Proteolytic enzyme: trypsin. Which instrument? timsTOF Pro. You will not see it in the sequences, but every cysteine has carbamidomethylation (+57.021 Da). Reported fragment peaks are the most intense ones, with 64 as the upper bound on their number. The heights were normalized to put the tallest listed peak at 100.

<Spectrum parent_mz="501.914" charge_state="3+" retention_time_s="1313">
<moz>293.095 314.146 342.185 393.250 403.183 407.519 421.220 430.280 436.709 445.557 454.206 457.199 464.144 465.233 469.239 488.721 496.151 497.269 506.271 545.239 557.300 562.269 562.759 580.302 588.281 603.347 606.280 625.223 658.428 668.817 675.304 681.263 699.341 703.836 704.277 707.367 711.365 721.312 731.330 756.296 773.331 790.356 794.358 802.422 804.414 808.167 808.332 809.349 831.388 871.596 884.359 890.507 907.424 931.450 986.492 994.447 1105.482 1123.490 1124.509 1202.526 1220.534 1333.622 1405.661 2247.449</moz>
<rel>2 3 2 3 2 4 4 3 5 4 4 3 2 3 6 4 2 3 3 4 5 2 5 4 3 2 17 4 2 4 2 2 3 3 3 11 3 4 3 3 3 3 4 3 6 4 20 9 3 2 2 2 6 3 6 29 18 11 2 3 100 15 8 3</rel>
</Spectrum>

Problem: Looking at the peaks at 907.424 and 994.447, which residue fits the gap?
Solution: Between the peaks lies a gap of 87.023, matching serine (S), for which the residue mass is 87.032.

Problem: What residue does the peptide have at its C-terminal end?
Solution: R (arginine).

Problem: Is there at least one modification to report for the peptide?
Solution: Modifications to report: none.

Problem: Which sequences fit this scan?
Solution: VALPESVSDHMYR (confidence 0.99)

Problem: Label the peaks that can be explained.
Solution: 403.183 is internal ESVS | 407.519 is y10^3+ | 454.206 is y7^2+ | 488.721 is y8-H2O^2+ | 606.280 is y4 | 704.277 is y5-NH3 | 721.312 is y5 | 808.332 is y6 | 907.424 is y7 | 994.447 is y8 | 1105.482 is y9-H2O | 1123.490 is y9 | 1202.526 is y10-H2O | 1220.534 is y10 | 1333.622 is y11